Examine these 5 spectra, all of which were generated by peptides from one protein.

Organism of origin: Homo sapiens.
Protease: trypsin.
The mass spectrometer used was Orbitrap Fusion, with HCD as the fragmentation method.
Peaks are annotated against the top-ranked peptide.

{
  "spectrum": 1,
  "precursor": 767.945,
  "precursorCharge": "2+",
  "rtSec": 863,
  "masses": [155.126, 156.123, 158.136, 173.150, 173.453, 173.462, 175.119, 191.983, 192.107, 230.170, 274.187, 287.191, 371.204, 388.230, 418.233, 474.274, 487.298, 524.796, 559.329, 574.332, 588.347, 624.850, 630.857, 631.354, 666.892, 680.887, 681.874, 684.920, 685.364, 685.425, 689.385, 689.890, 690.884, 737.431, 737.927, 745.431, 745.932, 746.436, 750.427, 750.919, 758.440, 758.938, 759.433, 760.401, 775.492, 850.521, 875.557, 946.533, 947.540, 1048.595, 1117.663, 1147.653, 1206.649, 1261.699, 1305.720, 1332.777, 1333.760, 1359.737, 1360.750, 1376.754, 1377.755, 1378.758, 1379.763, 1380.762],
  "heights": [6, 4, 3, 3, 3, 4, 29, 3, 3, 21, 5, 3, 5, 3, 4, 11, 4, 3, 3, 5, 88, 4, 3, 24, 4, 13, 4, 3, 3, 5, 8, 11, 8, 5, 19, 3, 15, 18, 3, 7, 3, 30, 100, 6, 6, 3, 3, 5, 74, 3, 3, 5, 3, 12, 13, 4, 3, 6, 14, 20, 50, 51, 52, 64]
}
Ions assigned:
175.119,y1
230.170,intact tag
274.187,y2
287.191,b1
371.204,y3-17
388.230,y3
418.233,b2
474.274,b5^2
487.298,y4
524.796,b6^2
559.329,y8^2
574.332,b7^2
588.347,y5
624.850,y9^2
631.354,b8^2
680.887,b9^2
685.364,y6-18
758.938,precursor-18^2
759.433,precursor-17^2
760.401,y7
775.492,b3
947.540,b5
1048.595,b6
1117.663,y8
1147.653,b7
1261.699,b8
Assignment: [TMT6plex]-GMK[TMT6plex]GDTVNVR
Assignment confidence: high
Alternatives: -

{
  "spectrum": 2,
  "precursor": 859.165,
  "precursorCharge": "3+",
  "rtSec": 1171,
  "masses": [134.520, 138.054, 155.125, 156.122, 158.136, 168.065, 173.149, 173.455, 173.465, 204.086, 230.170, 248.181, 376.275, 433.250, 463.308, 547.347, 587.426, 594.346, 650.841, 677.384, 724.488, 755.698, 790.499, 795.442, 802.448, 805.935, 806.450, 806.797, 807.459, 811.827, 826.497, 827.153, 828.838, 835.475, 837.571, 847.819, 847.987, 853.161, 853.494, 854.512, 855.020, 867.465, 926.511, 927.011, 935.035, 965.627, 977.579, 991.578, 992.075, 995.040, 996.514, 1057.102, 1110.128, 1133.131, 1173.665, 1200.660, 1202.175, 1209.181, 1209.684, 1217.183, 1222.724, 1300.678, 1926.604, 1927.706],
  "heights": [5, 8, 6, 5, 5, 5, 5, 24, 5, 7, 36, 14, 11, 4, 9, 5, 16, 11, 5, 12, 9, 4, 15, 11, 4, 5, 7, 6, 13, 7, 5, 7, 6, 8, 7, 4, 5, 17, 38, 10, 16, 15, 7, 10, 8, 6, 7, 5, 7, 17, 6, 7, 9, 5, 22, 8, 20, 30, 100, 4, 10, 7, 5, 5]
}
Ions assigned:
230.170,intact tag
376.275,y1
463.308,y2
547.347,b5^2
587.426,b1
594.346,y3
677.384,y7^2
724.488,b2
790.499,b7^2
805.935,y9^2
837.571,b3
853.161,precursor-18^3
853.494,precursor-17^3
855.020,b8^2
867.465,y5
926.511,y11^2
927.011,y11^2+i
935.035,b9^2
965.627,b4
991.578,b10^2
992.075,b10^2+i
995.040,y12^2
996.514,y6
1057.102,b11^2
1222.724,b6
Assignment: [TMT6plex]-K[TMT6plex]HLQQEK[TMT6plex]EC[Carbamidomethyl]LMSK[TMT6plex]
Assignment confidence: high
Alternatives: -

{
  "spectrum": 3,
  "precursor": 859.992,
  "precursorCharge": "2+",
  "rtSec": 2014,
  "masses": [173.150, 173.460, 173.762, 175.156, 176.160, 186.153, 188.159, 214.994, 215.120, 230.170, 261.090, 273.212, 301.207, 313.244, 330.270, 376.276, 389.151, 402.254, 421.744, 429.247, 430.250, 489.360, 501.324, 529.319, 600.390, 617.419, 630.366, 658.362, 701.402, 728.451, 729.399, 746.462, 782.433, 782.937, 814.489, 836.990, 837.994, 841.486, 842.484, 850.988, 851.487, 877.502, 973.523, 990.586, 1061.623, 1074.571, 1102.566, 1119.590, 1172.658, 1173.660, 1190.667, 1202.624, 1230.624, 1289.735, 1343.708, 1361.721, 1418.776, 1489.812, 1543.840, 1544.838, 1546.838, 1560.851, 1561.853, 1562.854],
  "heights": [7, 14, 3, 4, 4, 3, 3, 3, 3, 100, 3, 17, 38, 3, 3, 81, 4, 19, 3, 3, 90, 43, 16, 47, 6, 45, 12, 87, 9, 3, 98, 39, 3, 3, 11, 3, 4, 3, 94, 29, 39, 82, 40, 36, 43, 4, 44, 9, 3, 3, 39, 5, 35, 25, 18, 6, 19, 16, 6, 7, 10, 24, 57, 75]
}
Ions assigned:
230.170,intact tag
261.090,internal ME
273.212,a1
301.207,b1
376.276,y1
389.151,internal MEQ
402.254,a2
430.250,b2
489.360,y2
501.324,a3
529.319,b3
600.390,y3-17
617.419,y3
630.366,a4
658.362,b4
701.402,a5
728.451,y4-18
729.399,b5
746.462,y4
814.489,a6
842.484,b6
850.988,precursor-18^2
851.487,precursor-17^2
877.502,y5
973.523,b7
990.586,y6
1061.623,y7
1074.571,a8
1102.566,b8
1172.658,y8-18
1173.660,y8-18+i
1190.667,y8
1202.624,a9
1230.624,b9
1289.735,y9
1343.708,b10
1418.776,y10
Assignment: [TMT6plex]-AEVEAIMEQLK[TMT6plex]
Assignment confidence: high
Alternatives: -

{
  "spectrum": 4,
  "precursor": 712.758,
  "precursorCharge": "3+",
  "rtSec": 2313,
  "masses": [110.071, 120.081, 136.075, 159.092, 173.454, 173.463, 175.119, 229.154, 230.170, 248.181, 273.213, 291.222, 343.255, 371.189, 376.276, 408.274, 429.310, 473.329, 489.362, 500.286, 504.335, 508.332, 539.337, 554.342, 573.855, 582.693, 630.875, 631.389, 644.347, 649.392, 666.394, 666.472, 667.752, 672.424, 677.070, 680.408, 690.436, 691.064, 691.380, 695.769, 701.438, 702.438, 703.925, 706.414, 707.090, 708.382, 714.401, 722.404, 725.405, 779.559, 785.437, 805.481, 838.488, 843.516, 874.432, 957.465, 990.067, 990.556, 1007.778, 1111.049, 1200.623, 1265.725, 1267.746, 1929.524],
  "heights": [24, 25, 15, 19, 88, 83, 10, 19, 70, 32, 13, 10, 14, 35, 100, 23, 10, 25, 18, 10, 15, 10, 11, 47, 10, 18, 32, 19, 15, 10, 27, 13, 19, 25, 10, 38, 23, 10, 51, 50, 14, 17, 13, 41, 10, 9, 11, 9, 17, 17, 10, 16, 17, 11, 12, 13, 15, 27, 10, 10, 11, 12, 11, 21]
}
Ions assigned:
230.170,intact tag
376.276,y1
408.274,b3^2
489.362,y2
508.332,b5^2
573.855,b6^2
630.875,b7^2
649.392,y3
666.394,b8^2
706.414,y4
805.481,y5
990.556,y7
Assignment: [TMT6plex]-K[TMT6plex]IDSLMNAVGC[Carbamidomethyl]LK[TMT6plex]
Assignment confidence: high
Alternatives: -

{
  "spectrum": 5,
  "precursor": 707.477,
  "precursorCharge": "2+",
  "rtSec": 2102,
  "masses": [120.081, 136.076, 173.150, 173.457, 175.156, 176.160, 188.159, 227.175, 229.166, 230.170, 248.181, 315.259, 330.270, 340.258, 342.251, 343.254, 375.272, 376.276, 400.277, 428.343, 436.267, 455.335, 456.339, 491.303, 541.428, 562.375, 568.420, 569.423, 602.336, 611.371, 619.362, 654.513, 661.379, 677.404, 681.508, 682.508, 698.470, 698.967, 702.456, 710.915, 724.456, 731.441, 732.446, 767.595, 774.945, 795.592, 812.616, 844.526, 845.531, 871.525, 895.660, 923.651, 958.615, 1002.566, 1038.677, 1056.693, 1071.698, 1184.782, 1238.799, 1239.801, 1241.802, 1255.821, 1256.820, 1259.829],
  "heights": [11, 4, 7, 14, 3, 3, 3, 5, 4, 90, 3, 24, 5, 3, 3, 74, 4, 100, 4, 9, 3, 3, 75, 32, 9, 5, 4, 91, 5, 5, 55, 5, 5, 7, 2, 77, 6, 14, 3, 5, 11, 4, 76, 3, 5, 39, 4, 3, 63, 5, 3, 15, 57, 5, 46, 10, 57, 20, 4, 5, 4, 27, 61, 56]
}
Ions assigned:
227.175,internal LL
230.170,intact tag
315.259,a1
340.258,internal LLL
343.254,b1
376.276,y1
428.343,a2
456.339,b2
491.303,y2
541.428,a3
569.423,b3
602.336,y3-17
619.362,y3
654.513,a4
682.508,b4
698.470,precursor-18^2
698.967,precursor-17^2
732.446,y4
767.595,a5
795.592,b5
845.531,y5
895.660,a6
923.651,b6
958.615,y6
1038.677,b7
1071.698,y7
Assignment: [TMT6plex]-LLLLLQDK[TMT6plex]
Assignment confidence: high
Alternatives: -

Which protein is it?
Outer dense fiber protein 2 (ODF2, Q5BJF6).

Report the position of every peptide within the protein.
GMKGDTVNVR (47-56), KIDSLMNAVGCLK (126-138), KHLQQEKECLMSK (198-210), LLLLLQDK (307-314), AEVEAIMEQLK (379-389).

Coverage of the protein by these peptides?
55/829 residues (7%).